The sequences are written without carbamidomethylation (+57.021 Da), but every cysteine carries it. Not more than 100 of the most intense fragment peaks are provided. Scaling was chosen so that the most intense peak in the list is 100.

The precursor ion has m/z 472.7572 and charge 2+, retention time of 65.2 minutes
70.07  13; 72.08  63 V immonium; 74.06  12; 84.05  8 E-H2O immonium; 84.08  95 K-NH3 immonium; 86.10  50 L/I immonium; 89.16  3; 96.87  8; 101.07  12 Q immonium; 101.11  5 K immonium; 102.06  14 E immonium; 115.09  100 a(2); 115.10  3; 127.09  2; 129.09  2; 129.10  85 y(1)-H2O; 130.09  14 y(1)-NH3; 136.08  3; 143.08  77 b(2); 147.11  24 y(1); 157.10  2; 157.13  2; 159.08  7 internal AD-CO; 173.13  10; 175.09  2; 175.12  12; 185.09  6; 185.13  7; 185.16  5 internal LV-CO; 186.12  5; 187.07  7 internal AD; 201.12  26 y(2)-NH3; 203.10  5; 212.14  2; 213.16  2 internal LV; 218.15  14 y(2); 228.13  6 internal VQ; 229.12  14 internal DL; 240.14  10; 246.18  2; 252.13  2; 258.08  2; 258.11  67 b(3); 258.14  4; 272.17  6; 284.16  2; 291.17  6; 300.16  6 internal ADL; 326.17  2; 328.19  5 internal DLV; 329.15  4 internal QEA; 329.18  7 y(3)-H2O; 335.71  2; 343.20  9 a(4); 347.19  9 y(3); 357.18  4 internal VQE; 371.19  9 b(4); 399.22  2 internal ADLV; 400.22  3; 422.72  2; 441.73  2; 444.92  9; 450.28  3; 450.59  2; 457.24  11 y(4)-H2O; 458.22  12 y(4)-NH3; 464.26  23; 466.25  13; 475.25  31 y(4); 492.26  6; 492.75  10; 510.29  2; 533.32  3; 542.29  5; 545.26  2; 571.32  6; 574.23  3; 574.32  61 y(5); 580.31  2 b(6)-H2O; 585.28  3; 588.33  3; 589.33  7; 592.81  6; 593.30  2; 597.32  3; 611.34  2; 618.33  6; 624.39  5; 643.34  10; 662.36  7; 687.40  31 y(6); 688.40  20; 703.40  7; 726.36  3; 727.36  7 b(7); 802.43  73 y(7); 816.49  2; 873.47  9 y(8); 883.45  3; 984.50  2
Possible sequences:
1. AADLVQEAK, confident
Elemental formula: C40H69N11O15; Calculated mass: 943.4975 Da; Intensity explained: 75%; Bond coverage: 8 of 8; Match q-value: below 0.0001; Precursor neutral mass: 943.500 Da
Probable co-eluting peptide: KTTVTGVEM[Oxidation]FRK/3 at m/z 471.59, with y(3) at 450.28 | b(6) at 588.33 | y(4) at 597.32 | y(5) at 726.36

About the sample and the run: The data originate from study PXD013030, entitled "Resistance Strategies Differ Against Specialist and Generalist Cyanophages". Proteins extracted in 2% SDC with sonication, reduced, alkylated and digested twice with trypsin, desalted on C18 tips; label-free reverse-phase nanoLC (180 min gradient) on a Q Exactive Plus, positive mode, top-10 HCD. Sample details: organism: Synechococcus; treatment: cyanophage infection. Protease for the digest: trypsin. The technique used to fragment the peptides was HCD.